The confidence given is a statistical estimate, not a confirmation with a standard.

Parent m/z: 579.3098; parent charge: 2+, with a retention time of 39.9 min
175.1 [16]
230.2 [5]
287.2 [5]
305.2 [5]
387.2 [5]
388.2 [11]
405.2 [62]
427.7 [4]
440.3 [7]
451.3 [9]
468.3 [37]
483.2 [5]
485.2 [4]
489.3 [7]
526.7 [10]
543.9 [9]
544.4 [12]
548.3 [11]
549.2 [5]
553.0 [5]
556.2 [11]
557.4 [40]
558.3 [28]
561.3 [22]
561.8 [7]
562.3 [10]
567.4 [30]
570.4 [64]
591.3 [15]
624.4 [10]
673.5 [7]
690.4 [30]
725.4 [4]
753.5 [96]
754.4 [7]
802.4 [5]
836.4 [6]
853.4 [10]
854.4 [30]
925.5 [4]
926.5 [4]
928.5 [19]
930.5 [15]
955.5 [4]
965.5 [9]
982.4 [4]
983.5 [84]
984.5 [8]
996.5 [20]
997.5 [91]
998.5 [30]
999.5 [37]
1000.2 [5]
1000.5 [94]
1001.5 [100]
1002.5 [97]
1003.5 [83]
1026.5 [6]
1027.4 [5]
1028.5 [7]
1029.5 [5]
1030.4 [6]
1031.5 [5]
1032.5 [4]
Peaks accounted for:
| m/z | ion |
|---|---|
| 175.1 | y1 |
| 387.2 | y3-H2O |
| 388.2 | y3-NH3 |
| 405.2 | y3 |
| 440.3 | a1 |
| 468.3 | b1 |
| 567.4 | b2 |
| 570.4 | precursor-H2O++ |
| 591.3 | y5 |
| 624.4 | b3 |
| 690.4 | y6 |
| 725.4 | a4 |
| 753.5 | b4 |
| 754.4 | b4 iso1 |
| 836.4 | b5-H2O |
| 854.4 | b5 |
| 955.5 | a6 |
| 965.5 | b6-H2O |
| 983.5 | b6 |
| 984.5 | b6 iso1 |
Proposed peptide: (+304.21)-YVGETER
Assignment confidence: secure, 99%
Elemental formula: C44[13C]7H81N11[15N]2O17
Monoisotopic mass: 1156.6049 Da
Mass error: +0.1 ppm
Cleavages seen: 6 of 6
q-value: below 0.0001
Protein match: AAA ATPase forming ring-shaped complexes (arc, A0A291Q4L0)
Organism: Streptomyces formicae
Order not shown by the fragments: none

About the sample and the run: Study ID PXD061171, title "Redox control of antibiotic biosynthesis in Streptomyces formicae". The biological material was derived from Streptomyces formicae. Sample details: material: whole-cell biomass; medium: SFM agar; time: 5 days growth. Proteins were digested with trypsin. Acquisition details: instrument Orbitrap Eclipse, fragmentation CID. Low-resolution MS/MS; allow 0.5 m/z on fragment masses.